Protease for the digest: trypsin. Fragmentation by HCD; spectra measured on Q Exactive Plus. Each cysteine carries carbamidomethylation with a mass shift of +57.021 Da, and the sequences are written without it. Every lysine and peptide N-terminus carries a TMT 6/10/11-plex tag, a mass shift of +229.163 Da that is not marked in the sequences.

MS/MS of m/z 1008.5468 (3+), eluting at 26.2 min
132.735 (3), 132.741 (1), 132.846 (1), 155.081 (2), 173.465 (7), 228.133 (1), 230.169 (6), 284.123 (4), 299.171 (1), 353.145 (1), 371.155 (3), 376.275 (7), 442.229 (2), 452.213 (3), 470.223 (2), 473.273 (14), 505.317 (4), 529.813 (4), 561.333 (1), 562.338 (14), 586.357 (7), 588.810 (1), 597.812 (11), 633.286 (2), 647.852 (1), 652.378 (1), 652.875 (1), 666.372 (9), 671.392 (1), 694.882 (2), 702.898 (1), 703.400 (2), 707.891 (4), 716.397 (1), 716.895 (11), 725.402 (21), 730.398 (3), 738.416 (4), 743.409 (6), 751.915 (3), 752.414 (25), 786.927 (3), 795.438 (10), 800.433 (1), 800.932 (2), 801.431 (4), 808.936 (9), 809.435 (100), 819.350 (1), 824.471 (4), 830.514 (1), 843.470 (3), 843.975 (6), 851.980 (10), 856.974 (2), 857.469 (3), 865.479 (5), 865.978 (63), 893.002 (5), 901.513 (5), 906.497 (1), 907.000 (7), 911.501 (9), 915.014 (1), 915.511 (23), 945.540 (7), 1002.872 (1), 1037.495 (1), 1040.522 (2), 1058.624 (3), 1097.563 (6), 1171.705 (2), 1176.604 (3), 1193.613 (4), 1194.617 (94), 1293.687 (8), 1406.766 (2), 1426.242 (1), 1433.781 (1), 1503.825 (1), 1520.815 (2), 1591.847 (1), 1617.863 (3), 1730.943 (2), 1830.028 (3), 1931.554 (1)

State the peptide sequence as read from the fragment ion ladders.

Charge 3+ and m/z 1008.5468 put the neutral mass of the precursor at 3022.619 Da.

y-ion series, C-terminus onward, starting at 19.018 (water plus a proton):
y1 376.275: +357.257 = K(+229.16)
y2 505.317: +129.042 = E
y3 562.338: +57.021 = G
y4 725.402: +163.064 = Y
y5 824.471: +99.069 = V
y6 911.501: +87.030 = S
y 1097.563: +186.062 = a gap consistent with W, or A + D, or E + G
y 1194.617: +97.054 = P
y 1293.687: +99.070 = V
y 1406.766: +113.079 = L/I
y 1520.815: +114.049 = N
y 1591.847: +71.032 = A
Subtract the last y ion from the whole peptide (MH+): 1431.78 = a gap, not read here

b ions, from the N-terminus, starting at a proton (1.007):
b 830.514: +829.507 = a gap, not read here
b 945.540: +115.026 = D
b 1058.624: +113.084 = L/I
b 1171.705: +113.081 = L/I
b 1503.825: +332.120 = a gap, not read here
b 1617.863: +114.038 = N
b 1730.943: +113.080 = L/I
b 1830.028: +99.085 = V

Given the precursor mass, the b ion at 1171.705 and the y ion at 1591.847 break bonds that are 261.08 apart: a gap consistent with C(+57.02) + T, or M(+15.99) + N

So far the sequence reads <gap 829.507>DLL<gap 261.08>ANLVP<gap 186.062>SVYGEK, with masses in place of the unread parts. Leu and Ile weigh the same, so both are written L.

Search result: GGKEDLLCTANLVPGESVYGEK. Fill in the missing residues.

(tmt)-GGK(tmt)E accounts for the 829.507 gap (calc. 829.506).
C(cam)T accounts for the 261.08 gap (calc. 261.078).
GE accounts for the 186.062 gap (calc. 186.064).
Whole peptide: calculated 3022.625 Da, measured 3022.619.

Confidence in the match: almost certain, 99%
Annotation:
376.28	y1
505.32	y2
562.34	y3
725.40	y4
824.47	y5
911.50	y6
1097.56	y8
1194.62	y9
597.81	y9^2
1293.69	y10
1406.77	y11
1520.82	y12
1591.85	y13
830.51	b4
945.54	b5
473.27	b5^2
1058.62	b6
529.81	b6^2
1171.71	b7
586.36	b7^2
666.37	b8^2
716.90	b9^2
1503.83	b10
752.41	b10^2
1617.86	b11
809.44	b11^2
1730.94	b12
865.98	b12^2
1830.03	b13
915.51	b13^2
1176.60	y9-H2O
588.81	y9-H2O^2
694.88	y11-H2O^2
707.89	b9-H2O^2
743.41	b10-H2O^2
800.43	b11-H2O^2
856.97	b12-H2O^2
857.47	b12-NH3^2
907.00	b13-NH3^2
1002.87	parent-NH3^3
155.08	int. PG
228.13	int. NL
284.12	int. PGE
299.17	int. ANL
371.16	int. PGES
470.22	int. PGESV
633.29	int. PGESVY
230.17	cleaved tag
800.93	b11-H2O^2 M+1
801.43	b11-H2O^2 M+2